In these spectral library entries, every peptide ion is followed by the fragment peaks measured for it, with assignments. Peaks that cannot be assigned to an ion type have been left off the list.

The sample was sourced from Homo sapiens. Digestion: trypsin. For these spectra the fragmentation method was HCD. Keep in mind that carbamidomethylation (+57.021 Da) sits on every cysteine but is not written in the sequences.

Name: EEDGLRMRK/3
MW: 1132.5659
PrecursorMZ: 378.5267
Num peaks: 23
102.0552 18 a1
112.0870 4 imm R-17
129.1022 14 y1-18
130.0862 9 y1-17
143.1177 9 GL-28 internal
147.1126 10 y1
171.1127 2 GL internal
231.0968 5 a2
241.0815 21 b2-18
295.6807 6 y4^2
327.2126 2 GLR internal
352.2238 5 y5^2
356.1104 2 b3-18
372.2206 25 y6-17^2
372.5245 5 precursor-18^3
380.7335 100 y6^2
417.2296 3 y3-17
429.2426 8 y7-18^2
434.2541 5 y3
438.2470 73 y7^2
493.7630 34 y8-18^2
502.7683 20 y8^2
573.3311 6 y4-17
Reliability: fairly high, 90%